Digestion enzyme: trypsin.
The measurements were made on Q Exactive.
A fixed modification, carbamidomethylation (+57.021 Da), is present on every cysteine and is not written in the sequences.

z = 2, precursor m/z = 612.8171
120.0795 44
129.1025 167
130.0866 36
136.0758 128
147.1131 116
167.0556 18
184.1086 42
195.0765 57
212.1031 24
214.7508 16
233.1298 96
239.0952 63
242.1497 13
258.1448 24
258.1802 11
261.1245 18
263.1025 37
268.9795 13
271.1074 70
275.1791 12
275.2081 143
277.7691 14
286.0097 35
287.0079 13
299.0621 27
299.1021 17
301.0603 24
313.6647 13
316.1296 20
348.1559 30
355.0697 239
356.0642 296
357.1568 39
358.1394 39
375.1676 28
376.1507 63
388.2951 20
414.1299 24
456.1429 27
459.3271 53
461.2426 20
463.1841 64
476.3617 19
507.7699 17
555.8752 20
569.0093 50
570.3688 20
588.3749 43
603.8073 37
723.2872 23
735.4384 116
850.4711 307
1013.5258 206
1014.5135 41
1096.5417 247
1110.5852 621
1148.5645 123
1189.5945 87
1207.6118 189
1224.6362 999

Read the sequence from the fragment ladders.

Precursor neutral mass is 1223.620 Da (m/z 612.8171, charge state 2+).

y ions in order from the C-terminus, measured from water plus a proton (19.018):
y1 147.1131: +128.0953 = K
y2 275.2081: +128.0950 = K
y3 388.2951: +113.0870 = L/I
y4 459.3271: +71.0320 = A
y5 588.3749: +129.0478 = E
y6 735.4384: +147.0635 = F
y7 850.4711: +115.0327 = D
y8 1013.5258: +163.0547 = Y
y9 1110.5852: +97.0594 = P
Last y -> MH+ (whole peptide): 114.04 = N

b series, reading in from the N-terminus, initial value a proton (1.007):
b2 212.1031: +211.0958 = a gap, perhaps N + P
b3 375.1676: +163.0645 = Y

Peptide: NPYDFEAIKK | calculated mass: 1223.619 Da. Note that the steps do not separate L from I.

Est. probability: 0.99
Assigned peaks: 147.1131 y(1) +K | 275.2081 y(2) +K | 388.2951 y(3) +I | 459.3271 y(4) +A | 588.3749 y(5) +E | 735.4384 y(6) +F | 850.4711 y(7) +D | 1013.5258 y(8) +Y | 1110.5852 y(9) +P | 212.1031 b(2) +NP | 375.1676 b(3) +Y | 129.1025 y(1)-H2O | 130.0866 y(1)-NH3 | 258.1802 y(2)-NH3 | 570.3688 y(5)-H2O | 195.0765 b(2)-NH3 | 357.1568 b(3)-H2O | 358.1394 b(3)-NH3 | 184.1086 a(2) | 603.8073 precursor-H2O^2 | 1224.6362 precursor | 348.1559 internal FEA | 376.1507 internal PYD | 461.2426 internal FEAI | 463.1841 internal DFEA | 120.0795 imm(F) | 136.0758 imm(Y)